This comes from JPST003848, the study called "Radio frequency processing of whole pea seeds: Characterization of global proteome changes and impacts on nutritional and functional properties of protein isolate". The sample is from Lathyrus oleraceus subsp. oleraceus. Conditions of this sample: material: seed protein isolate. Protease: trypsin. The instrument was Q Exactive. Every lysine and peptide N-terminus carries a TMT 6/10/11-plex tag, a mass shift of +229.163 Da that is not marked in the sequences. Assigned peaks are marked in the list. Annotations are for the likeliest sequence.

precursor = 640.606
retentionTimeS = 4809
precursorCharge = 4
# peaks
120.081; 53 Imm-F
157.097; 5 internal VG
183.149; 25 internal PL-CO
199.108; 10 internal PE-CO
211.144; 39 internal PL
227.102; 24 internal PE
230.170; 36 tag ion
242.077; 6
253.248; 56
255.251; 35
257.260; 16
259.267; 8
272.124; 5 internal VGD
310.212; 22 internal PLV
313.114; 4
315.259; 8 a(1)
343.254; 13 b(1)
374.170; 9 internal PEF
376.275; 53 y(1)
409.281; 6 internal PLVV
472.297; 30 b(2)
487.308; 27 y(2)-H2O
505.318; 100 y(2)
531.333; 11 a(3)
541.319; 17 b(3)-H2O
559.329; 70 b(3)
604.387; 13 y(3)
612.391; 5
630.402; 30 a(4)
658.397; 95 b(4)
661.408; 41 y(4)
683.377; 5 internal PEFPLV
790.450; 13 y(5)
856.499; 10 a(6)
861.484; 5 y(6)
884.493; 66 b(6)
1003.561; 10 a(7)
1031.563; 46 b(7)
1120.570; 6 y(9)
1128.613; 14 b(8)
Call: IESVPEFPLVVGDSAEGVEK (prob. 0.99)
Modifications: only the fixed ones | Molecular formula: C110[13C]8H189N23[15N]2O37 | Theoretical neutral mass: 2558.3885 Da | Explained intensity: 87% | Bonds covered: 14 of 19 | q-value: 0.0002 | Measured neutral mass: 2558.395 Da